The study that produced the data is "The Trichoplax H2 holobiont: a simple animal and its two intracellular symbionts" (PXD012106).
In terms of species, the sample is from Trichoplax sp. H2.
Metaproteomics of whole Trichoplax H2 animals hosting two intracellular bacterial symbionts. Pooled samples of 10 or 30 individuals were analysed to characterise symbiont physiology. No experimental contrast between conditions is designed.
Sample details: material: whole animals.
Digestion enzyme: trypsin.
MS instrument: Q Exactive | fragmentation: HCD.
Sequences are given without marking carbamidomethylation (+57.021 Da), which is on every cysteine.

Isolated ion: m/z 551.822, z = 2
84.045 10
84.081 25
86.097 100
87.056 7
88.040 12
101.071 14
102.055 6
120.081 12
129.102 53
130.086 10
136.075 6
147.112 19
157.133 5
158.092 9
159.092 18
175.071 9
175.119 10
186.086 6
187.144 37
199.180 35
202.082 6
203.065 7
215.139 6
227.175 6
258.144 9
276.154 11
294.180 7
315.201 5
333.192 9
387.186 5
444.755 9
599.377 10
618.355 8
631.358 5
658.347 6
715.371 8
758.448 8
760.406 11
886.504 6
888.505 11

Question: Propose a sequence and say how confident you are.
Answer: TLKELIEEK
Certainty: secure, 99%

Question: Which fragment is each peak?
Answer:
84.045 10 imm E-H2O
84.081 25 imm K-NH3
86.097 100 imm L/I
87.056 7 ?
88.040 12 ?
101.071 14 ?
102.055 6 imm E
120.081 12 ?
129.102 53 y1-H2O
130.086 10 y1-NH3
136.075 6 ?
147.112 19 y1
157.133 5 ?
158.092 9 ?
159.092 18 ?
175.071 9 ?
175.119 10 ?
186.086 6 ?
187.144 37 a2
199.180 35 int LI-CO
202.082 6 ?
203.065 7 ?
215.139 6 b2
227.175 6 int LI
258.144 9 y2-H2O
276.154 11 y2
294.180 7 ?
315.201 5 ?
333.192 9 ?
387.186 5 y3-H2O
444.755 9 y7^2
599.377 10 ?
618.355 8 ?
631.358 5 y5
658.347 6 ?
715.371 8 ?
758.448 8 ?
760.406 11 y6
886.504 6 ?
888.505 11 y7

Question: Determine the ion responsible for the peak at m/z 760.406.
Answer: m/z 760.406 is identified as y6, representing the last 6 residues (ELIEEK), charge 1+.

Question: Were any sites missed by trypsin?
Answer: The chain stayed uncut after K3, which makes 1.

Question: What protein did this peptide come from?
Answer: ATP synthase subunit b (TRIADDRAFT_63741, B3RRP7, Trichoplax adhaerens), residues 58 to 66.

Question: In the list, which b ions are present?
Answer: b2.